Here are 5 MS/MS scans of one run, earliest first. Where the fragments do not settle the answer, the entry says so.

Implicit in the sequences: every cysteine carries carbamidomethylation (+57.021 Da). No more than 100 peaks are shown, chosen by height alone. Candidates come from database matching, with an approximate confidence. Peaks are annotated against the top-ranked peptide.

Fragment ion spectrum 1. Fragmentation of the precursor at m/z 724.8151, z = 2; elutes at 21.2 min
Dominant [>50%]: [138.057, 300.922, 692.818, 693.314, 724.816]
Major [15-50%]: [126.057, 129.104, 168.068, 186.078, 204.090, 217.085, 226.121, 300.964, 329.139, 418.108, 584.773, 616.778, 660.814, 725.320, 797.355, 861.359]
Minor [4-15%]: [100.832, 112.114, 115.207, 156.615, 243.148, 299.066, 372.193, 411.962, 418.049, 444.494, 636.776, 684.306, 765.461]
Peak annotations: 129.104 (y1-H2O) | 217.085 (b2) | 584.773 (y9-CH4SO^2) | 616.778 (y9^2) | 797.355 (y6-CH4SO) | 861.359 (y6)
Peptide: SENKEYQEM(+15.99)M(+15.99)K (0.60)

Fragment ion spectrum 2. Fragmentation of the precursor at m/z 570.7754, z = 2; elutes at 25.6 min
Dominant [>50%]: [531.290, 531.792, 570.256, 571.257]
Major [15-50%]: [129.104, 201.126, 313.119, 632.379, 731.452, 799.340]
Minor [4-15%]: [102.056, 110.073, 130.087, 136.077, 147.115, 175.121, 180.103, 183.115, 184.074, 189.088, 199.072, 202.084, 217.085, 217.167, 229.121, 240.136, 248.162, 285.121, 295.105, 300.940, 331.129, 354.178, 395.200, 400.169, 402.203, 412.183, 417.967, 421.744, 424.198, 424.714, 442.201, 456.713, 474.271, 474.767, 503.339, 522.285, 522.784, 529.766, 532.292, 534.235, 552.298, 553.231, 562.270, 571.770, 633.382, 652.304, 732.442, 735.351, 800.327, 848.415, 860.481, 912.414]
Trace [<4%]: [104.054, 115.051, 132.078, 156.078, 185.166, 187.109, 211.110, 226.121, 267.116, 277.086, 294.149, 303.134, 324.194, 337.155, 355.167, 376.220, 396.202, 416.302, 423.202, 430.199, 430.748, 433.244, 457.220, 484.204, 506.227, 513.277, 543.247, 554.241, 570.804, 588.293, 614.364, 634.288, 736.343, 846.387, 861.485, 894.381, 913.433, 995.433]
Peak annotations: 102.056 (a1) | 104.054 (imm. M) | 129.104 (y1-H2O) | 130.087 (y1-NH3) | 147.115 (y1) | 201.126 (a2) | 211.110 (b2-H2O) | 229.121 (b2) | 248.162 (y2) | 324.194 (b3-H2O) | 395.200 (y3) | 396.202 (y3+i) | 400.169 (y6^2) | 424.714 (y7-CH4SO^2) | 456.713 (y7^2) | 506.227 (y4-NH3) | 562.270 (precursor-NH3^2) | 634.288 (y5-H2O) | 652.304 (y5) | 799.340 (y6) | 912.414 (y7)
Peptide: EVIM(+15.99)EQM(+15.99)TK (0.99)
Modifications: oxidation on M4 and oxidation on M7
Share of listed intensity explained: 18%
Residues whose order the peaks leave open: E1-V2, E5-Q6

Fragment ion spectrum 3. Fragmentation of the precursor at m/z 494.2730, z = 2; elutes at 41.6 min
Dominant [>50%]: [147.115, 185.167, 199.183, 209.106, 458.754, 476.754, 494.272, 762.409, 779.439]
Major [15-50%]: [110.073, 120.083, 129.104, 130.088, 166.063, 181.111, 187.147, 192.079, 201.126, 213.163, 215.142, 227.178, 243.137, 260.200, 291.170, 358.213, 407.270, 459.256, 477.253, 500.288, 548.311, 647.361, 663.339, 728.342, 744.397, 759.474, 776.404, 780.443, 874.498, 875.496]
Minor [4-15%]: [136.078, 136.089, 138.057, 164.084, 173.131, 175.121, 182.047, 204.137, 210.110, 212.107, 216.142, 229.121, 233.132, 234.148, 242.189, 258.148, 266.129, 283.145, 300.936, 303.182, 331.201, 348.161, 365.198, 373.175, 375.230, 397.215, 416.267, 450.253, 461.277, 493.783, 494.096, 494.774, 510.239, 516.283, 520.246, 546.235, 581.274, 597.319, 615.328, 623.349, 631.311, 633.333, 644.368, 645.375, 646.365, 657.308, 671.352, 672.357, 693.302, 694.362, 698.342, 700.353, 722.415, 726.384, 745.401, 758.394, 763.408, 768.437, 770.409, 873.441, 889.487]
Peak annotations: 110.073 (imm. H) | 120.083 (imm. F) | 129.104 (y1-H2O) | 130.088 (y1-NH3) | 147.115 (y1) | 181.111 (a2) | 209.106 (b2) | 210.110 (b2+i) | 242.189 (y2-H2O) | 258.148 (internal GVT) | 260.200 (y2) | 266.129 (b3) | 365.198 (b4) | 373.175 (internal GVTD) | 407.270 (y3) | 458.754 (y8^2) | 459.256 (y8^2+i) | 494.272 (precursor^2) | 494.774 (precursor^2+i) | 581.274 (b6) | 623.349 (y5) | 700.353 (a7) | 722.415 (y6) | 728.342 (b7) | 762.409 (y7-NH3) | 763.408 (y7-NH3+i) | 779.439 (y7) | 780.443 (y7+i)
Peptide: AHGVTDFLK (0.99)
Modifications: none
Share of listed intensity explained: 42%
Residues whose order the peaks leave open: T5-D6
Looks chimeric with: LLVDSGLSGK [z=2] - 204.137 (y2) | 227.178 (b2) | 291.170 (y3) | 461.277 (y5) | 548.311 (y6) | 663.339 (y7) | 875.496 (y9)

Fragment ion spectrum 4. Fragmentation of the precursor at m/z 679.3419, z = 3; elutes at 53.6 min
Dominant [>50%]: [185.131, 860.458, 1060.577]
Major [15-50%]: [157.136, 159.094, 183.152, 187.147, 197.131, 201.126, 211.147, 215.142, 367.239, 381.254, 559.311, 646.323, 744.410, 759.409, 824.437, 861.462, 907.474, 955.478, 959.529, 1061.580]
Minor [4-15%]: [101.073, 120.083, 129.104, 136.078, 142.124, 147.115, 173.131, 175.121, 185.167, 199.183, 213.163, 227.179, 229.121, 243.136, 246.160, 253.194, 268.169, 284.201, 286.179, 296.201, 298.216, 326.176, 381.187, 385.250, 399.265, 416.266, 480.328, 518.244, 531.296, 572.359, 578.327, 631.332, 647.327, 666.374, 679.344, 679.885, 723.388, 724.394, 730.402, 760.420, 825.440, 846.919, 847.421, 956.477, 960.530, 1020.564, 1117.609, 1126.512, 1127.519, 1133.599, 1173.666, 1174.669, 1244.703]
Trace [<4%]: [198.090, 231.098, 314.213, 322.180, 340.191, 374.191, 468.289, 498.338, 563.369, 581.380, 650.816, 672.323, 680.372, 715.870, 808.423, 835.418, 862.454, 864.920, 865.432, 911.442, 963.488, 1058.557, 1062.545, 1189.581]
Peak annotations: 101.073 (imm. Q) | 120.083 (imm. F) | 129.104 (y1-H2O) | 147.115 (y1) | 187.147 (a2) | 197.131 (b2-H2O) | 215.142 (b2) | 326.176 (b3-H2O) | 381.187 (y3) | 518.244 (y4) | 631.332 (y5) | 650.816 (y11-NH3^2) | 679.344 (precursor^3) | 715.870 (y12^2) | 730.402 (y6) | 846.919 (y14^2) | 847.421 (y14^2+i) | 911.442 (y15^2) | 1189.581 (y10)
Peptide: LTEFDLQMDNVVLHM(+15.99)SK (0.90)
Modifications: oxidation on M15
Share of listed intensity explained: 12%
Residues whose order the peaks leave open: L1-T2, F4-D5, L6-Q7, M8-V11, M15-S16
Looks chimeric with: IAITVTIDDAVAR [z=2] - 175.121 (y1) | 185.131 (b2) | 246.160 (y2) | 298.216 (b3) | 399.265 (b4) | 416.266 (y4) | 498.338 (b5) | 531.296 (y5) | 646.323 (y6) | 759.409 (y7) | 860.458 (y8) | 959.529 (y9) | 1060.577 (y10) | 1173.666 (y11) | 1244.703 (y12)

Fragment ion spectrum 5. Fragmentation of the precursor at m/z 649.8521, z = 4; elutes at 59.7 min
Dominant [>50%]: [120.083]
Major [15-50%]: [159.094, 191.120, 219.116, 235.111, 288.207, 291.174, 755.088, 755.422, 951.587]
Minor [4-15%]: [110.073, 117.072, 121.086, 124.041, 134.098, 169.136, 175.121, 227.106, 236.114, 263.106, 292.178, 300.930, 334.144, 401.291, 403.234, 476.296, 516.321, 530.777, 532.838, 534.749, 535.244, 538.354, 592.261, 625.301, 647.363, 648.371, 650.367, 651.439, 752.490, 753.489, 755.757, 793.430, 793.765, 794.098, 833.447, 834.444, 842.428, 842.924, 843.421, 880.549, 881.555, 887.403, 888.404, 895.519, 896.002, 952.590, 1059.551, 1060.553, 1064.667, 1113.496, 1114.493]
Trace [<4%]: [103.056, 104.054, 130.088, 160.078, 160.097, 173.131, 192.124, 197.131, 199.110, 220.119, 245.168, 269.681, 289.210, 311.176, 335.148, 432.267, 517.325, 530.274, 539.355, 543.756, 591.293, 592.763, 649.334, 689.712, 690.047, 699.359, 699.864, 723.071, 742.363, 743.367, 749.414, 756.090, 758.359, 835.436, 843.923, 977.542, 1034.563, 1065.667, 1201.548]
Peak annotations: 110.073 (imm. H) | 120.083 (imm. F) | 121.086 (imm. F+i) | 169.136 (internal PV-CO) | 175.121 (y1) | 191.120 (a2) | 192.124 (a2+i) | 197.131 (internal PV) | 219.116 (b2) | 220.119 (b2+i) | 269.681 (y4^2) | 288.207 (y2) | 289.210 (y2+i) | 311.176 (internal PVN) | 334.144 (b3) | 335.148 (b3+i) | 401.291 (y3) | 432.267 (y7-NH3^2) | 476.296 (y8^2) | 530.274 (b5) | 532.838 (y9^2) | 538.354 (y4) | 539.355 (y4+i) | 689.712 (y18^3) | 690.047 (y18^3+i) | 752.490 (y6) | 753.489 (y6+i) | 755.088 (y20^3) | 755.422 (y20^3+i) | 755.757 (y20^3+2i) | 756.090 (y20^3+3i) | 758.359 (b14-NH3^2) | 793.430 (y21^3) | 793.765 (y21^3+i) | 794.098 (y21^3+2i) | 880.549 (y7) | 881.555 (y7+i) | 895.519 (y16^2) | 951.587 (y8) | 952.590 (y8+i) | 1064.667 (y9) | 1065.667 (y9+i)
Peptide: FADPVNYHSESATLLAQTIHLLR (0.99)
Modifications: none
Share of listed intensity explained: 54%
Residues whose order the peaks leave open: F1-A2, P4-V5, N6-Y7, H8-L14, T18-I19
Looks chimeric with: DFSLSHAEPEWMLDLR [z=3] - 263.106 (b2) | 403.234 (y3) | 516.321 (y4) | 647.363 (y5) | 833.447 (y6) | 887.403 (b8) | 1113.496 (b10)

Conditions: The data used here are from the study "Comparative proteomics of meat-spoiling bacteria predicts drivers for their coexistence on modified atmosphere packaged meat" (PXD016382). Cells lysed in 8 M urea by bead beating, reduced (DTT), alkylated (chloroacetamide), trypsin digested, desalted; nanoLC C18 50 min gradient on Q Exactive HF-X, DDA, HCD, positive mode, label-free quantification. Experimental condition: material: bacterial cells; medium: meat simulation medium; time: exponential growth phase. The proteins were cleaved with trypsin. MS instrument: Q Exactive HF-X | fragmentation: HCD.